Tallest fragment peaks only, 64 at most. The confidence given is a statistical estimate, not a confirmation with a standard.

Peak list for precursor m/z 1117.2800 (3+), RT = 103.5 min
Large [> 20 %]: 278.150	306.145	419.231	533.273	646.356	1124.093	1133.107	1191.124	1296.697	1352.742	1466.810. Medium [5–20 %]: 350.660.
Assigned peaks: 1352.742 (y26++) | 306.145 (b2+ +[+57.0215]-TF) | 419.231 (b3+ +I) | 533.273 (b4+ +N) | 646.356 (b5+ +I) | 1124.093 (y22-NH3++) | 278.150 (a2+)
Interpretation: [+57.0215]-TFINIIVLDRPGPPTGPVAISDITEESVTLK, probability 35%
Measured neutral mass: 3348.818 Da

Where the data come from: The sample was obtained from Mus musculus. Experimental condition: material: soleus muscle fiber sarcoplasm, laser-microdissected; extract: tryptic digest. Digestion protease: trypsin. Spectrometer: Q Exactive.